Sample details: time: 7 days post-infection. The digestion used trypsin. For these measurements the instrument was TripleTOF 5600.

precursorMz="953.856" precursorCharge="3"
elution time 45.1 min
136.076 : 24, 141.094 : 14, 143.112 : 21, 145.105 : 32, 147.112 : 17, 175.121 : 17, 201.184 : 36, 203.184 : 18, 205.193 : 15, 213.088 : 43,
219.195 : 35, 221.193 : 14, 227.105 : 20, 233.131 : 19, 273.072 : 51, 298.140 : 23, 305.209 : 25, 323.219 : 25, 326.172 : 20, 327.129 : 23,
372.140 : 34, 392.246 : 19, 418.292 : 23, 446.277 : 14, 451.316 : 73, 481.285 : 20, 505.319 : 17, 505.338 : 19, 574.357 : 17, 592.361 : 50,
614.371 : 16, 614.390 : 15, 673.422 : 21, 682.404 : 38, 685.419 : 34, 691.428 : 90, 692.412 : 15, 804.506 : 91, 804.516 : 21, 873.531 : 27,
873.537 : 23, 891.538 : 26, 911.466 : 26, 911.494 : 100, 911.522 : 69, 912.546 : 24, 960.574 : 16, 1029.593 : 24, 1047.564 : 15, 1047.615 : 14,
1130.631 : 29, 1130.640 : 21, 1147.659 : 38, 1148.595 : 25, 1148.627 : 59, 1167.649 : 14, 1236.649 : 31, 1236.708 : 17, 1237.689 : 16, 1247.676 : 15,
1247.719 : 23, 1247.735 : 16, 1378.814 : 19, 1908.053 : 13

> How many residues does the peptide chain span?
Residue count: 21.

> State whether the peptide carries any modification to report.
Yes, specifically an iTRAQ 8-plex tag on the N-terminus and an iTRAQ 8-plex tag on K21.

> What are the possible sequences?
(itraq8)-SLSVLSSSTVIMNPDIPEAYK(itraq8)
Confidence: 99%

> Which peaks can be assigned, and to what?
Imm-Y (136.076); int(PEA) (298.140); int(PDI) (326.172); int(NPD) (327.129); b1 (392.246); y1 (451.316); b2 (505.319); b3-H2O (574.357); b3 (592.361); y2 (614.390); b4-H2O (673.422); y3 (685.419); b4 (691.428); b5 (804.516); b6-H2O (873.537); b6 (891.538); y5 (911.522); b7-H2O (960.574); b8-H2O (1047.615); b9-H2O (1148.627); b10-H2O (1247.719); b11 (1378.814)